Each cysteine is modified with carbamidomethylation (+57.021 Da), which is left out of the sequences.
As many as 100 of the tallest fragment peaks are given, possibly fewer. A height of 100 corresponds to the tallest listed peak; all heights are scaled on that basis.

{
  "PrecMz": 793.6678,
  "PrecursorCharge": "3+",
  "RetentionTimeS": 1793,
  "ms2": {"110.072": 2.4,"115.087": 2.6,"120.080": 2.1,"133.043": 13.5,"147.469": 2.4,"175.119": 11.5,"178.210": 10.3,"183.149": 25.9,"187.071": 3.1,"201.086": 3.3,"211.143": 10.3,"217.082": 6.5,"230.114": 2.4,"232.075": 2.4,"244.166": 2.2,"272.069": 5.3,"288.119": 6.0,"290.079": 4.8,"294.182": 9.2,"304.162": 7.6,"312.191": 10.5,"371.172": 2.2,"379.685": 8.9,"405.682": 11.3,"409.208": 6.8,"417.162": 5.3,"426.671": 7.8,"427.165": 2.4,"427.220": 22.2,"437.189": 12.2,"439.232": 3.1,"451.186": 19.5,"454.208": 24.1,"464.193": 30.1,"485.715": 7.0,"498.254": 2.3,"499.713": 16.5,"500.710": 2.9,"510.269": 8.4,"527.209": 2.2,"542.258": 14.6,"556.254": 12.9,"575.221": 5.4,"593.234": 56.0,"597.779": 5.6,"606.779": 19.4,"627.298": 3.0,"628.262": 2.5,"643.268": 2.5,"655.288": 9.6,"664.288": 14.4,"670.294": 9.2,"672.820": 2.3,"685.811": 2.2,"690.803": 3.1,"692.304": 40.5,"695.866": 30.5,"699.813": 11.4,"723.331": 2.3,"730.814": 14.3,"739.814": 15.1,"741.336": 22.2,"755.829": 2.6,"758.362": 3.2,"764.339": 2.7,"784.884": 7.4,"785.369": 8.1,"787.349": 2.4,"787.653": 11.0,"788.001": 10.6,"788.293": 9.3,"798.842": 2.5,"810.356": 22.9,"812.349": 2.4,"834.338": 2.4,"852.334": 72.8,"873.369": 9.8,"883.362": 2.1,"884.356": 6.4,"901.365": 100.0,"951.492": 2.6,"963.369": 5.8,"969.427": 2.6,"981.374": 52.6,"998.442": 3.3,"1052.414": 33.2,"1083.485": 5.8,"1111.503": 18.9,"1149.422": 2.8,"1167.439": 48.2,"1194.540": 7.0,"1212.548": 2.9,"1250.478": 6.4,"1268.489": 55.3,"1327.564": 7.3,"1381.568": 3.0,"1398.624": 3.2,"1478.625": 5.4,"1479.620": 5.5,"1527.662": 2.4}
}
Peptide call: LSTHACACPLTDAECVECER (almost certain)
Calculated monoisotopic mass: 2377.9759 Da; Intensity explained: 80%; Bond coverage: 16 of 19; Neutral mass: 2377.982 Da; Cleavage: one end was not made by the enzyme
Assigned peaks: 175.12 -> y1+ | 304.16 -> y2+ | 464.19 -> y3+ | 593.23 -> y4+ | 692.30 -> y5+ | 852.33 -> y6+ | 426.67 -> y6++ | 981.37 -> y7+ | 1052.41 -> y8+ | 1167.44 -> y9+ | 1268.49 -> y10+ | 1381.57 -> y11+ | 1478.63 -> y12+ | 739.81 -> y12++ | 439.23 -> b4+ | 510.27 -> b5+ | 670.29 -> b6+ | 741.34 -> b7+ | 371.17 -> b7++ | 901.37 -> b8+ | 451.19 -> b8++ | 499.71 -> b9++ | 1111.50 -> b10+ | 556.25 -> b10++ | 1212.55 -> b11+ | 606.78 -> b11++ | 1327.56 -> b12+ | 664.29 -> b12++ | 1398.62 -> b13+ | 699.81 -> b13++ | 1527.66 -> b14+ | 764.34 -> b14++ | 575.22 -> y4-H2O+ | 288.12 -> y4-H2O++ | 963.37 -> y7-H2O+ | 1149.42 -> y9-H2O+ | 1250.48 -> y10-H2O+ | 730.81 -> y12-H2O++ | 723.33 -> b7-H2O+ | 883.36 -> b8-H2O+ | 1194.54 -> b11-H2O+ | 597.78 -> b11-H2O++ | 655.29 -> b12-H2O++ | 690.80 -> b13-H2O++ | 873.37 -> a8+ | 787.65 -> parent-H2O+++ | 788.00 -> parent-NH3+++ | 183.15 -> int. PL-CO | 187.07 -> int. DA | 201.09 -> int. AE | 211.14 -> int. PL | 217.08 -> int. TD | 232.08 -> int. AC | 272.07 -> int. EC-H2O | 290.08 -> int. EC | 294.18 -> int. PLT-H2O | 312.19 -> int. PLT | 417.16 -> int. TDAE | 427.22 -> int. PLTD | 498.25 -> int. PLTDA | 627.30 -> int. PLTDAE | 110.07 -> imm(H) | 133.04 -> imm(C(cam)) | 427.17 -> y6++ 13C | 1479.62 -> y12+ 13C

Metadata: The sample: run type: standard; material: synthetic tryptic peptide pool. Data were collected with HCD fragmentation on Orbitrap Fusion ETD. Material: synthetic peptides.